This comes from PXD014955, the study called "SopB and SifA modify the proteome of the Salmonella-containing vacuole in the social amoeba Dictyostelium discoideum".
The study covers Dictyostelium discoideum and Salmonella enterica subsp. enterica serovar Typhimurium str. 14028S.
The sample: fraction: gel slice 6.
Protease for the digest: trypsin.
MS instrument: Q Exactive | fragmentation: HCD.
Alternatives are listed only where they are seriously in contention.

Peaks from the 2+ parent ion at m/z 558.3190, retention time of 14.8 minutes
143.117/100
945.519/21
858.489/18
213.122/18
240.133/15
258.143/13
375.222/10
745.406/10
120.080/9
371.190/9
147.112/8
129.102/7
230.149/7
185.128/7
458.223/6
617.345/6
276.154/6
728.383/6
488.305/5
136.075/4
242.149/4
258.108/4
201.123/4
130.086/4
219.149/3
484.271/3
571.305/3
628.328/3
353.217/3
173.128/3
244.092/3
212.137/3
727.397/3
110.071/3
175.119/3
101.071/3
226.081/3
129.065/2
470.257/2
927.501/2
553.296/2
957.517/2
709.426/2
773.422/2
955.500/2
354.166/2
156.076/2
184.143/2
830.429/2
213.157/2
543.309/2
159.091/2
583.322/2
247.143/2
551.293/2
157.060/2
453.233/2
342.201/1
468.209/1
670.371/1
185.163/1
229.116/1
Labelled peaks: a(1) 143.117 | y(8) 945.519 | y(7) 858.489 | b(2)-H2O 240.133 | b(2) 258.143 | y(3) 375.222 | y(6) 745.406 | internal LQE 371.190 | y(1) 147.112 | y(1)-H2O 129.102 | a(2) 230.149 | internal SLQE 458.223 | y(5) 617.345 | y(2) 276.154 | y(6)-NH3 728.383 | y(4) 488.305 | internal LQ 242.149 | internal QE 258.108 | internal SL 201.123 | y(1)-NH3 130.086 | internal LQEI 484.271 | b(5) 628.328 | b(3)-H2O 353.217 | internal SL-CO 173.128 | y(6)-H2O 727.397 | immonium Q 101.071 | internal QEIV 470.257 | y(8)-H2O 927.501 | internal IV 213.157 | internal EIV 342.201 | internal IV-CO 185.163 | internal VE 229.116
Leading candidate: [+57.0215]-LSLQEIVEK
Confidence: 85%
Next best: none
PTMs: carbamidomethylation on the N-terminus; Molecular formula: C49H86N12O17; Theoretical neutral mass: 1114.6234 Da; Mass error: +0.1 ppm; Intensity explained: 76%; Backbone bonds with an ion: 8 of 8; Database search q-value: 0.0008; Source protein: V-type proton ATPase subunit C (vatC, P54648); Precursor neutral mass: 1114.623 Da; Stretches of unproven order: none